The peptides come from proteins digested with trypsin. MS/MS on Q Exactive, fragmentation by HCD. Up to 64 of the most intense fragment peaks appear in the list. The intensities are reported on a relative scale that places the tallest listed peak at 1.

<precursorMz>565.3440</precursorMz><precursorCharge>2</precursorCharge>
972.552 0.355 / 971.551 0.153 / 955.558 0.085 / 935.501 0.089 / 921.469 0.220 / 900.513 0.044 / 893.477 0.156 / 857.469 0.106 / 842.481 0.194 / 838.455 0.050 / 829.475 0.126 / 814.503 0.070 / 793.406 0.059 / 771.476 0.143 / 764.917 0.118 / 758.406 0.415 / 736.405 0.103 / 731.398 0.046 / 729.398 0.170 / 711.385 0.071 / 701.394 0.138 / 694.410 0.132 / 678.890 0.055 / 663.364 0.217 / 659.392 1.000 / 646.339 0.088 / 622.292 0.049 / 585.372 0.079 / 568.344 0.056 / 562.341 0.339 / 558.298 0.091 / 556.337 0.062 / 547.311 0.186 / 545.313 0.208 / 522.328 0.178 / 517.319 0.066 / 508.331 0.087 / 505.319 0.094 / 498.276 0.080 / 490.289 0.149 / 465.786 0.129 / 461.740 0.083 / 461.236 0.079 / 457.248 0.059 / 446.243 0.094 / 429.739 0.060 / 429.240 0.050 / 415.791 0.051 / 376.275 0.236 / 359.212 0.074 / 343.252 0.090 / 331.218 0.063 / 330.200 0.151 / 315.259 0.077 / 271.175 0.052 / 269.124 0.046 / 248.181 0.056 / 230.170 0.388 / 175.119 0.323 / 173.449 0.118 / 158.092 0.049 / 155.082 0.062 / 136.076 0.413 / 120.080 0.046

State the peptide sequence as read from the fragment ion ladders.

A precursor at m/z 565.3440 with charge 2+ means a neutral mass of 1128.673 Da.

The y-ion series, read from the C-terminus, with a start of 19.018 (water plus a proton):
y1 175.119: +156.101 = R
y? 585.372: +410.253 = an open gap
y? 771.476: +186.104 = tentatively S + V, order unknown
Gap between the last y ion and the whole peptide (MH+): 358.20 = E with the terminal +229.16

From the N-terminus, the b series, with one proton (1.007) as its origin:
b1 359.212: +358.205 = E with the terminal +229.16
b2 446.243: +87.031 = S
b3 545.313: +99.070 = V
b5 729.398: +184.085 = tentatively P + S, order unknown
b6 842.481: +113.083 = L/I
b7 955.558: +113.077 = L/I
From: last b ion; to: whole peptide (MH+ - H2O); difference: 156.11 = R

Partial sequence: (tmt)-ESV(184.085 Da)LLR. Read L as L or I.

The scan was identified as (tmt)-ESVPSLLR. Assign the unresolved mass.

184.085 Da is PS, whose residues add up to 184.085.
The whole peptide comes to 1128.671 Da, against 1128.673 measured.

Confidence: 99%
Ion assignments:
| m/z | ion |
|---|---|
| 158.092 | y1-NH3 |
| 175.119 | y1 |
| 230.170 | whole tag |
| 271.175 | y2-NH3 |
| 331.218 | a1 |
| 359.212 | b1 |
| 446.243 | b2 |
| 517.319 | a3 |
| 545.313 | b3 |
| 556.337 | precursor-H2O^2 |
| 568.344 | y5-NH3 |
| 585.372 | y5 |
| 711.385 | b5-H2O |
| 729.398 | b5 |
| 771.476 | y7 |
| 842.481 | b6 |
| 955.558 | b7 |
Likely co-fragmented peptide: (tmt)-IM(ox)GPNYIPGEK(tmt), 3+, precursor 564.98. Ions: y1 376.275, b2 490.289, y2 505.319, b3 547.311, y3 562.341, y4 659.392, b5 758.406, b6 921.469